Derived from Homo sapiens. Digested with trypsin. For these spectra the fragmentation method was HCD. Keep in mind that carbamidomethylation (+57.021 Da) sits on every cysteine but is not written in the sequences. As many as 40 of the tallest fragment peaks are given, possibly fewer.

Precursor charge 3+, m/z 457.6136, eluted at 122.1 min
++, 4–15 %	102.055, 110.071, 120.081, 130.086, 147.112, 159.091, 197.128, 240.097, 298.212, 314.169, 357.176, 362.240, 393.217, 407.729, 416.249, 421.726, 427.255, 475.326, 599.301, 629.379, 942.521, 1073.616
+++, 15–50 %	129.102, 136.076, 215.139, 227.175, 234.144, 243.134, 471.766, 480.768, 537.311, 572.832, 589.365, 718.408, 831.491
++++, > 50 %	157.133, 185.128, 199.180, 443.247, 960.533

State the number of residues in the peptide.
12 residues in total.

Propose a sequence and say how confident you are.
ILAIELENLKSK
Match confidence: near certain, 99%
Close rivals: nothing close

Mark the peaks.
102.055 (imm(E)), 129.102 (y1-H2O+), 130.086 (y1-NH3+), 147.112 (y1+), 157.133 (int. LA-CO), 185.128 (int. LA), 199.180 (a2+), 215.139 (int. IE-CO), 227.175 (b2+), 234.144 (y2+), 243.134 (int. IE), 298.212 (b3+), 314.169 (int. AIE), 357.176 (int. LEN), 362.240 (y3+), 416.249 (y7++), 427.255 (int. LAIE), 471.766 (y8-H2O++), 475.326 (y4+), 480.768 (y8++), 537.311 (y9++), 572.832 (y10++), 589.365 (y5+), 629.379 (y11++), 718.408 (y6+), 831.491 (y7+), 942.521 (y8-H2O+), 960.533 (y8+), 1073.616 (y9+)

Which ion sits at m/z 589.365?
m/z 589.365 is labelled y5+, which refers to the last 5 residues (NLKSK), charge 1+.

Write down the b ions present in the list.
b2 and b3.

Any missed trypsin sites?
The enzyme failed to cut after K10, giving a count of 1.

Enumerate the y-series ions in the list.
y1, y2, y3, y4, y5, y6, y7, y8, y9, y10 and y11.